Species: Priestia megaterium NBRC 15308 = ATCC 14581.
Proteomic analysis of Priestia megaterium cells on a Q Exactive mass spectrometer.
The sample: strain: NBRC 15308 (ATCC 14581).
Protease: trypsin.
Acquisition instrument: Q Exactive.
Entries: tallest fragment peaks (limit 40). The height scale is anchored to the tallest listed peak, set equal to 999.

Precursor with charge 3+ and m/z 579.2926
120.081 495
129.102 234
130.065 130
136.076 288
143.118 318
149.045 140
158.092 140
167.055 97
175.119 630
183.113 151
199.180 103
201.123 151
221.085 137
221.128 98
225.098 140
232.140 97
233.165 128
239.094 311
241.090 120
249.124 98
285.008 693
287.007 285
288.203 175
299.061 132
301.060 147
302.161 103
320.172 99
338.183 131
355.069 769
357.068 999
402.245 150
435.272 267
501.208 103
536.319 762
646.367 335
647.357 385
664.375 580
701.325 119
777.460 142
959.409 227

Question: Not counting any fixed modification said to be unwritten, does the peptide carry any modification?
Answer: None to report.

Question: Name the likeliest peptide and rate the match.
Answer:
1. LSHFTDEELQTFLR: 0.99

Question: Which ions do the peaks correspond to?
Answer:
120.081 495 F immonium
129.102 234 n/a
130.065 130 n/a
136.076 288 n/a
143.118 318 n/a
149.045 140 n/a
158.092 140 y1-NH3
167.055 97 n/a
175.119 630 y1
183.113 151 b2-H2O
199.180 103 n/a
201.123 151 b2
221.085 137 n/a
221.128 98 internal FT-CO
225.098 140 internal SH
232.140 97 n/a
233.165 128 n/a
239.094 311 n/a
241.090 120 n/a
249.124 98 internal FT
285.008 693 n/a
287.007 285 n/a
288.203 175 y2
299.061 132 n/a
301.060 147 n/a
302.161 103 n/a
320.172 99 b3-H2O
338.183 131 b3
355.069 769 n/a
357.068 999 n/a
402.245 150 n/a
435.272 267 y3
501.208 103 internal HFTD
536.319 762 y4
646.367 335 y5-H2O
647.357 385 y5-NH3
664.375 580 y5
701.325 119 b6
777.460 142 y6
959.409 227 b8

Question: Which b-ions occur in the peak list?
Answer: b2, b3, b6 and b8.

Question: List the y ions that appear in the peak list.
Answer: y1, y2, y3, y4, y5 and y6.